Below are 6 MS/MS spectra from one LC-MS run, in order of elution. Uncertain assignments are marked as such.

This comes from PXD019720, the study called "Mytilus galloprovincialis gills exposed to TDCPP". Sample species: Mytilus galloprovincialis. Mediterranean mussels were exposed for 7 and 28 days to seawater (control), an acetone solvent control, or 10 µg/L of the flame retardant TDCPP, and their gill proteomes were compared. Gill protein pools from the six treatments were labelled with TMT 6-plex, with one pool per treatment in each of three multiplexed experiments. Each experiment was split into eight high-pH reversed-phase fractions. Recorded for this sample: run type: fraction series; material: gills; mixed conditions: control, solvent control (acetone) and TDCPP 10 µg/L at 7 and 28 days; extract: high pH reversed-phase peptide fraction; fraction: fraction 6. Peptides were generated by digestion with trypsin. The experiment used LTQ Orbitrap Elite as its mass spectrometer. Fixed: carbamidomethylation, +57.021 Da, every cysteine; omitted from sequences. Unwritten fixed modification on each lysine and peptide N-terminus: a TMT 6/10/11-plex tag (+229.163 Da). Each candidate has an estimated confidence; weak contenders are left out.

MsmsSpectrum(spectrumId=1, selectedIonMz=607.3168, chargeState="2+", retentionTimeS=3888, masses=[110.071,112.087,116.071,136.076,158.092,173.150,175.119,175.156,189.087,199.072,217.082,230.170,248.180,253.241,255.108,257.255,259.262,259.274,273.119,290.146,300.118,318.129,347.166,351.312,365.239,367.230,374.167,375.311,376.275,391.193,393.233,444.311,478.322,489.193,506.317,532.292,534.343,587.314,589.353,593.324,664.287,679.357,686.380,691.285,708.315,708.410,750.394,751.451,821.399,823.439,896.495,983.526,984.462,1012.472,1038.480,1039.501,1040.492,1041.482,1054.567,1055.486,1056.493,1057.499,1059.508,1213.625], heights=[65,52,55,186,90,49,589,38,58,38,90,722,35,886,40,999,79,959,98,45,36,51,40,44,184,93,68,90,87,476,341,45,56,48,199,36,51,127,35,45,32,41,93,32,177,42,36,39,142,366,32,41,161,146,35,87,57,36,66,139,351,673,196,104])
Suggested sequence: YITTDTDR, very strong, 99%
Calculated mass: 1212.6189 Da | Explained intensity: 40% | Bond coverage: 6 of 7
Identified fragments: 112.087 immonium R-NH3, 136.076 immonium Y, 158.092 y1-NH3, 175.119 y1, 230.170 whole tag, 273.119 y2-NH3, 290.146 y2, 300.118 internal-TTD-H2O, 318.129 internal-TTD, 365.239 a1, 374.167 y3-NH3, 391.193 y3, 393.233 b1, 478.322 a2, 489.193 y4-NH3, 506.317 b2, 589.353 b3-H2O, 691.285 y6-NH3, 708.315 y6, 708.410 b4, 821.399 y7, 823.439 b5, 1213.625 precursor
Apparently also in the isolation window: SNTFASK (2+), giving 376.275 y1, 532.292 b3, 534.343 y3, 679.357 b4, 750.394 b5

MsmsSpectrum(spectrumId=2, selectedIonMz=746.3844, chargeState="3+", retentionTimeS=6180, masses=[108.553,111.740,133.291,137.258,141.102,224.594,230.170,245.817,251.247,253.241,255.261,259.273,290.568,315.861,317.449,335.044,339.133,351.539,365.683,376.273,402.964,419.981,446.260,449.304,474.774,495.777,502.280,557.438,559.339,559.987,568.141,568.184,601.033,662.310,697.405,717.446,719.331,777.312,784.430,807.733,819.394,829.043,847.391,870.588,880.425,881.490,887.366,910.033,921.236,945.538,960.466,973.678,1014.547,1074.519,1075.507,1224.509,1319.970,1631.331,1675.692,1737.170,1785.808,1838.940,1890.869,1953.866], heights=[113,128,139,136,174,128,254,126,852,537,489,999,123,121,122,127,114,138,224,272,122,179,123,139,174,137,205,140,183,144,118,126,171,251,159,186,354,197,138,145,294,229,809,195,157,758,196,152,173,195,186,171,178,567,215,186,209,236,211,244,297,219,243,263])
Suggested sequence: NSACGQLNPANPSSSFK, very strong, 99%
Calculated mass: 2236.1312 Da | Explained intensity: 28% | Bond coverage: 10 of 16
Identified fragments: 230.170 whole tag, 376.273 y1, 502.280 b3, 662.310 b4, 697.405 y4, 719.331 b5, 784.430 y5, 819.394 a6, 847.391 b6, 881.490 y6, 960.466 b7, 1074.519 b8

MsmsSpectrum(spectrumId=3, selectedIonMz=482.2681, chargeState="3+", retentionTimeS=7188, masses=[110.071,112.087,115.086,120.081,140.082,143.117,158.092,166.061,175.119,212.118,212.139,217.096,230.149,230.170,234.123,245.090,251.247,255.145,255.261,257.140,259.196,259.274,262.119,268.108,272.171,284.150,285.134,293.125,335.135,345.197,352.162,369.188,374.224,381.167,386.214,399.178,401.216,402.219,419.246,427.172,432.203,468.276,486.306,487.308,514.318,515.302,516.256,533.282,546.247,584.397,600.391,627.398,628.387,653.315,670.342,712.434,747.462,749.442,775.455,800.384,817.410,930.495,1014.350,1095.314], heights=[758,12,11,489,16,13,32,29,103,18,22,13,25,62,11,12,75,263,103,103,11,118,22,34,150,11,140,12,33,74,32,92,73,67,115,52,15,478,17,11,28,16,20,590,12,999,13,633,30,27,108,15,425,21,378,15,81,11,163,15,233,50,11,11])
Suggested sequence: DGIIFHFNPR, very strong, 99%
Calculated mass: 1443.7826 Da | Explained intensity: 89% | Bond coverage: 9 of 9
Identified fragments: 110.071 immonium H, 112.087 immonium R-NH3, 120.081 immonium F, 158.092 y1-NH3, 175.119 y1, 230.170 whole tag, 234.123 internal-FN-CO, 255.145 y2-NH3, 257.140 internal-FH-CO, 262.119 internal-FN, 272.171 y2, 285.134 internal-FH, 345.197 b1, 369.188 y3-NH3, 374.224 a2, 386.214 y3, 399.178 internal-HFN, 402.219 b2, 432.203 internal-FHF, 487.308 a3, 515.302 b3, 516.256 y4-NH3, 533.282 y4, 546.247 internal-FHFN, 600.391 a4, 628.387 b4, 653.315 y5-NH3, 670.342 y5, 747.462 a5, 775.455 b5, 800.384 y6-NH3, 817.410 y6, 930.495 y7

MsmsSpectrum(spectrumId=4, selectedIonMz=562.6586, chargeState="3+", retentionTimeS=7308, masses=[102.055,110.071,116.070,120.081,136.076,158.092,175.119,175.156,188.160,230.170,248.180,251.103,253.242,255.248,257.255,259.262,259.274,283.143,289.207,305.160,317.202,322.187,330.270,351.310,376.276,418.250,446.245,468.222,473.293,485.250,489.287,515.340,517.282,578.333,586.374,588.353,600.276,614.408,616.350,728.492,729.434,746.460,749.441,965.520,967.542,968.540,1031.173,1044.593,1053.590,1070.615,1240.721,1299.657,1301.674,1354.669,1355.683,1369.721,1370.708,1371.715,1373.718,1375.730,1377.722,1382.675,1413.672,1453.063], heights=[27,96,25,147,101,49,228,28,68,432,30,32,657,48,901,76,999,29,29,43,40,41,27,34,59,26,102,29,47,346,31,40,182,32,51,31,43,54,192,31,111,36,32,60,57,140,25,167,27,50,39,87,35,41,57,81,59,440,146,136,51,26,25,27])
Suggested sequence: SEAVLKDYFR, very strong, 99%
Calculated mass: 1684.9554 Da | Explained intensity: 33% | Bond coverage: 9 of 9
Identified fragments: 102.055 immonium E, 120.081 immonium F, 136.076 immonium Y, 158.092 y1-NH3, 175.119 y1, 230.170 whole tag, 289.207 a1, 305.160 y2-NH3, 317.202 b1, 322.187 y2, 418.250 a2, 446.245 b2, 468.222 y3-NH3, 485.250 y3, 489.287 a3, 517.282 b3, 586.374 internal-LKD, 588.353 a4, 600.276 y4, 616.350 b4, 729.434 b5, 749.441 internal-LKDY, 1053.590 y6-NH3, 1070.615 y6, 1240.721 y8

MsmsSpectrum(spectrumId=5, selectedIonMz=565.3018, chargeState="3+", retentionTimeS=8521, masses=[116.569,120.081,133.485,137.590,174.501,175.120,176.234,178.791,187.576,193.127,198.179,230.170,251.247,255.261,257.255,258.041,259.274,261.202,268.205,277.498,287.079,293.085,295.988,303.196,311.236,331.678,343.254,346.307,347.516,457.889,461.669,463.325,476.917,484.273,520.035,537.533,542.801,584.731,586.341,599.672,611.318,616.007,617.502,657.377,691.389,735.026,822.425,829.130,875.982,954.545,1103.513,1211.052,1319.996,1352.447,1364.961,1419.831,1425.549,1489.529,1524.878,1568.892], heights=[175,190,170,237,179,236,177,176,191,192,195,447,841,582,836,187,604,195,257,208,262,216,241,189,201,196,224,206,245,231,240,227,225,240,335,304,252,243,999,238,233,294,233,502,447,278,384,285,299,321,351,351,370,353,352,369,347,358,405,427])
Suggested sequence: LNEANTMQQFLR, very strong, 98%
Calculated mass: 1692.8820 Da | Explained intensity: 18% | Bond coverage: 6 of 11
Identified fragments: 120.081 immonium F, 175.120 y1, 230.170 whole tag, 343.254 b1, 586.341 b3, 657.377 b4, 691.389 y5, 822.425 y6

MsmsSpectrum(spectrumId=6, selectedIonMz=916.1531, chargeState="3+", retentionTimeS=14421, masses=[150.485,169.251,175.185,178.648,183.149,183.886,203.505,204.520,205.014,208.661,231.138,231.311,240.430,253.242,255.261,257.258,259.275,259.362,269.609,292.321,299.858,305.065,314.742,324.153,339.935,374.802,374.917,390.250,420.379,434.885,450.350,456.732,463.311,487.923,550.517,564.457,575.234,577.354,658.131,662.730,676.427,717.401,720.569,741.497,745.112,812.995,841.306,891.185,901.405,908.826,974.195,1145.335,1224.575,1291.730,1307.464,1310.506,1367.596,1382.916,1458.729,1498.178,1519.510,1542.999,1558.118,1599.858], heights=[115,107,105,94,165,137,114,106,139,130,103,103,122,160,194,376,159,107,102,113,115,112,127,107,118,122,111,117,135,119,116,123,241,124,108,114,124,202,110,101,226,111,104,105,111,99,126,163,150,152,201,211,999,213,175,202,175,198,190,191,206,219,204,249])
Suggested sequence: LYAVCSDGEPIYIVTELMSK, weak, 60%
Identified fragments: 463.311 y2, 577.354 b3, 676.427 b4, 1224.575 b9